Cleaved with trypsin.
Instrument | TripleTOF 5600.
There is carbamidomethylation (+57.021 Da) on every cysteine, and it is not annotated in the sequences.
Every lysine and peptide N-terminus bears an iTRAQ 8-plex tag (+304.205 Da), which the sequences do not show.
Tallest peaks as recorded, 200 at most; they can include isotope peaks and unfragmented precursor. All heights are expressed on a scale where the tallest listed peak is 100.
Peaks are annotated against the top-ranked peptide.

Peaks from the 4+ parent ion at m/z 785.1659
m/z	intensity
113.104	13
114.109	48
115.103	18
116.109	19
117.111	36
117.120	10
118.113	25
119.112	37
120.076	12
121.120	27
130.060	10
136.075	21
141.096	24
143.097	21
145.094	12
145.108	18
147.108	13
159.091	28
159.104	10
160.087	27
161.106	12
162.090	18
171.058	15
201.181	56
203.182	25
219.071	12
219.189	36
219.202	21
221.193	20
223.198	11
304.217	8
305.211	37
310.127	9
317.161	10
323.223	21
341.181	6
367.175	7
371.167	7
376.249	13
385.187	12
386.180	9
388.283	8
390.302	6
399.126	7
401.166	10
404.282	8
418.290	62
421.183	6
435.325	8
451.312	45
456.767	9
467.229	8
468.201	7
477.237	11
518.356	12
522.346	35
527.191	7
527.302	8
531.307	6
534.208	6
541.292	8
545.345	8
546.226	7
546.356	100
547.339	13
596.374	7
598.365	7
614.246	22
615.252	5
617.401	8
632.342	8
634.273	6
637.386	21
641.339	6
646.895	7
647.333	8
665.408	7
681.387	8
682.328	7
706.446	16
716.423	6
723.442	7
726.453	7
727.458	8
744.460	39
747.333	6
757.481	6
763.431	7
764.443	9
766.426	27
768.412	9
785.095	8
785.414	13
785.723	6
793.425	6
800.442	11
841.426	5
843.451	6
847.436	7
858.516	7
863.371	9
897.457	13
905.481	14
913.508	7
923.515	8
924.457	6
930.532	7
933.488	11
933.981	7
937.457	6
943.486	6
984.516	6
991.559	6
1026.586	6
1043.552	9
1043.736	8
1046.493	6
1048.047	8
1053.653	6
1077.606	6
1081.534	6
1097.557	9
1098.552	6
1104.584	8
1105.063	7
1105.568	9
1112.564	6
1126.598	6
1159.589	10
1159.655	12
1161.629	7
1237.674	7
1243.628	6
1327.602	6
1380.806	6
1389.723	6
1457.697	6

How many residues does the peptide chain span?
19 amino acid residues.

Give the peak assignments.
{"113.104": "reporter ion", "114.109": "reporter ion", "115.103": "reporter ion", "116.109": "reporter ion", "117.111": "reporter ion", "117.120": "reporter ion", "118.113": "reporter ion", "119.112": "reporter ion", "121.120": "reporter ion", "136.075": "imm. Y", "159.091": "imm. W", "305.211": "intact tag", "367.175": "int(PTW-H2O)", "385.187": "int(PTW)", "390.302": "a1", "401.166": "int(DLGD)", "418.290": "b1", "451.312": "y1", "518.356": "a2", "522.346": "y2", "546.356": "b2", "637.386": "y3", "726.453": "b4-H2O", "744.460": "b4", "766.426": "y4", "768.412": "int(GDKY)", "847.436": "y9 2+", "897.457": "y5", "913.508": "b5-NH3", "924.457": "y11-H2O 2+", "930.532": "b5", "933.488": "y11 2+", "1112.564": "b14-NH3 2+", "1159.589": "b7"}

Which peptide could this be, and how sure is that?
- LQPTWNDLGDKYNSMEDAK, probability 99%

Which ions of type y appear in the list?
y1, y2, y3, y4, y5, y9 and y11.